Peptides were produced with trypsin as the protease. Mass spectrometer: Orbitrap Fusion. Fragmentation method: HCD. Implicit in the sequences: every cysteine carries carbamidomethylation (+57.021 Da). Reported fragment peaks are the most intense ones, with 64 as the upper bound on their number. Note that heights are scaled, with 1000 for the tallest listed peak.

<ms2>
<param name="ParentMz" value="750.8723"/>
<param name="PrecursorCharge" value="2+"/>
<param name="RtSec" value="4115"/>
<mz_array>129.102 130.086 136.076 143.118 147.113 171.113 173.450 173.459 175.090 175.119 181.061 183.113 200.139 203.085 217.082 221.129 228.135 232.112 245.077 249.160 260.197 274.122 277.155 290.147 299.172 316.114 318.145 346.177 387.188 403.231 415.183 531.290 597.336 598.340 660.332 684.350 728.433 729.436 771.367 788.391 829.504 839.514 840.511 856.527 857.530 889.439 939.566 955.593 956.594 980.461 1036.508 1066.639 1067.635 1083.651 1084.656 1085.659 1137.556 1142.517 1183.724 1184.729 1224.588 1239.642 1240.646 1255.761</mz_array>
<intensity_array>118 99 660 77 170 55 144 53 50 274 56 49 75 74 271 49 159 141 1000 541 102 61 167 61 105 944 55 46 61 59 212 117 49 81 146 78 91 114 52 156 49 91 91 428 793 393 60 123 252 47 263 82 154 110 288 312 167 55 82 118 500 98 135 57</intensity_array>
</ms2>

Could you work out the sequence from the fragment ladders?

At charge 2+, a precursor m/z of 750.8723 gives a neutral mass of 1499.730 Da.

The y-ion series, read from the C-terminus, with a start of 19.018 (water plus a proton):
y1 175.119: +156.101 = R
y2 290.147: +115.028 = D
y3 403.231: +113.084 = L/I
y4 531.290: +128.059 = Q
y5 660.332: +129.042 = E
y6 788.391: +128.059 = Q
y7 889.439: +101.048 = T
y8 1036.508: +147.069 = F
y9 1137.556: +101.048 = T
y10 1224.588: +87.032 = S
The gap from the last y ion to the whole peptide (MH+) is 276.15, which corresponds to a gap that may be L/I + Y (this step gives no order)

Together the steps give {276.15}STFTQEQLDR, with each open stretch written as its mass. Read L as L or I.

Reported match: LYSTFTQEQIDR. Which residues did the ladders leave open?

- LY: calculated 276.147, observed 276.15
The whole peptide comes to 1499.726 Da, against 1499.730 measured.

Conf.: 0.99
Assignments:
Y immonium	136.076
y1	175.119
a2	249.160
b2	277.155
y2	290.147
b3-H2O	346.177
y3	403.231
y4	531.290
y5	660.332
y6-NH3	771.367
y6	788.391
y7	889.439
y8	1036.508
y9	1137.556
y10	1224.588